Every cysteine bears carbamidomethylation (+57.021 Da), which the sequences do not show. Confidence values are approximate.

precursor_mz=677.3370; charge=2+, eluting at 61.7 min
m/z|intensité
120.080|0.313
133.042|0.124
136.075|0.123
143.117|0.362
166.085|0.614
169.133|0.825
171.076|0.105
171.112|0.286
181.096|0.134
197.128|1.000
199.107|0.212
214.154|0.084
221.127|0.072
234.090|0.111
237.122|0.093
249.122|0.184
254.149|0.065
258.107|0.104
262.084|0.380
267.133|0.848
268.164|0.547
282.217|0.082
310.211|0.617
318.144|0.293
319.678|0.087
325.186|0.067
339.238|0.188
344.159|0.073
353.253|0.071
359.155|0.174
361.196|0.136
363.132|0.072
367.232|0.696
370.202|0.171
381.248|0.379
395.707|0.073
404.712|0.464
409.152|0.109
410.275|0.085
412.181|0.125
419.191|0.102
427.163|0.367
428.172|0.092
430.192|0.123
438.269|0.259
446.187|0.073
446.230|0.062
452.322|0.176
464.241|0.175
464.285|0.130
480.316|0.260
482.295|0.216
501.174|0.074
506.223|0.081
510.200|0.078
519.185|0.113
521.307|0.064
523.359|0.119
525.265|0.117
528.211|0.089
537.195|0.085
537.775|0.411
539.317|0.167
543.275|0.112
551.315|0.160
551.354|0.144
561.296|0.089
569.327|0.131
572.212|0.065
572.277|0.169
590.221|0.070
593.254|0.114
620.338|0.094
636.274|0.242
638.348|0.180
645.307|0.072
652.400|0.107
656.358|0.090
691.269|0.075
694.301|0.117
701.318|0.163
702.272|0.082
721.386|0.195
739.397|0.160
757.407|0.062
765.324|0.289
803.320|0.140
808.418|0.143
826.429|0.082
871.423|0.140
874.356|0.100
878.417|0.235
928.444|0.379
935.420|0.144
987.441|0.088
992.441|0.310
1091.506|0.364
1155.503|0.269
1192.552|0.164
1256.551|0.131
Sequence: GIPVIATSSTCTF
Assignment confidence: tentative
Alternative assignments: GIPVLATSSTCTF (tentative)
Observed mass: 1352.659 Da
Ion assignments (first sequence): y2 (267.133) | b4 (367.232) | internal IPV (310.211) | y1 (166.085) | b3 (268.164) | internal PVIA (381.248) | y3 (427.163) | a2 (143.117) | Imm-F (120.080) | b2 (171.112) | b5 (480.316) | internal PVIAT (482.295) | a4 (339.238) | y2-H2O (249.122) | a5 (452.322) | b6 (551.354) | y7 (803.320) | internal PVIATS (569.327) | Imm-C(cam) (133.042) | a6 (523.359) | y3-H2O (409.152) | b7 (652.400) | y8 (874.356) | y4 (528.211) | y9 (987.441) | y6 (702.272) | y4-H2O (510.200) | internal TCT (363.132)

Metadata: For digestion, trypsin was used. Acquired on Orbitrap Fusion Lumos with HCD.